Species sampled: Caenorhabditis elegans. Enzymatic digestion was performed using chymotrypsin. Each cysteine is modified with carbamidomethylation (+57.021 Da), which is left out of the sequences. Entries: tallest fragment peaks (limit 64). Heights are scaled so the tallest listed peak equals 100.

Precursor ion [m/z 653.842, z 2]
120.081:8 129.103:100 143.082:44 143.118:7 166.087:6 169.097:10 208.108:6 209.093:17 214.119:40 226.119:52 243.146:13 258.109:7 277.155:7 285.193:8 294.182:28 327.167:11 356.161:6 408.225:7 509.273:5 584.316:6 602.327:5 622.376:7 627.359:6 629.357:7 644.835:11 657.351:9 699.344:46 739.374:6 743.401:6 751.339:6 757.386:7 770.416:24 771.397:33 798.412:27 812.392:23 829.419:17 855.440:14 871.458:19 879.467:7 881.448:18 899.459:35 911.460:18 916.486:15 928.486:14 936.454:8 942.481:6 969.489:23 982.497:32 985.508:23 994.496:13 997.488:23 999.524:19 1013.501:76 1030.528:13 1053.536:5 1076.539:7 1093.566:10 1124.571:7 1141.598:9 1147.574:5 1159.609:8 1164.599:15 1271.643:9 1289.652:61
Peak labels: 120.081 (immonium F); 143.082 (b2); 166.087 (y1); 214.119 (b3); 277.155 (y2-NH3); 294.182 (y2); 408.225 (y3); 509.273 (y4); 584.316 (b6); 644.835 (precursor-H2O^2); 699.344 (b7); 770.416 (a8); 798.412 (b8); 879.467 (y7); 881.448 (b9-H2O); 899.459 (b9); 985.508 (a10); 994.496 (y8); 1013.501 (b10); 1076.539 (y9-NH3); 1093.566 (y9); 1124.571 (b11-NH3); 1141.598 (b11); 1147.574 (y10-NH3); 1164.599 (y10)
Sequence: AAAVDRDVTNKF
Assignment confidence: 0.99
Other possibilities: none found
PTMs: none
Chemical formula: C56H91N17O19
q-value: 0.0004
From protein: Fungal lipase-type domain-containing protein (CELE_T21H3.1, H2KZV5)
Order not shown by the fragments: none